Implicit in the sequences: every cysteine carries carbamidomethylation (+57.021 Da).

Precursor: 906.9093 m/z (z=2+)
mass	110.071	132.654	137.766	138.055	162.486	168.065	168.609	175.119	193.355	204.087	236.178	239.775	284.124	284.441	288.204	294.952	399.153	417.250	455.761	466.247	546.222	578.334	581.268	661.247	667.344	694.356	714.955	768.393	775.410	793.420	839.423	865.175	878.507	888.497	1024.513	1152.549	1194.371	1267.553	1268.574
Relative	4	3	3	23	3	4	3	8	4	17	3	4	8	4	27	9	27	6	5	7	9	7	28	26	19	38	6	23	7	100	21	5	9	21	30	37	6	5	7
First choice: PGEDFDQGQATSYEIR (confidence 0.99)
PTMs: none | Monoisotopic mass: 1811.7962 Da | Protein match: Calcium-activated chloride channel regulator 2 (CLCA2, Q9UQC9) | Location: 788-803 | Organism: Homo sapiens | Neutral mass: 1811.804 Da | Residues whose order the peaks leave open: P1-E3, G8-Q9, S12-Y13
Matched peaks:
175.119,y1
284.124,b3
288.204,y2
399.153,b4
417.250,y3
546.222,b5
661.247,b6
667.344,y5
768.393,y6
839.423,y7
1024.513,y9
1152.549,y10

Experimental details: The origin of the sample is Homo sapiens. Fragmentation by HCD.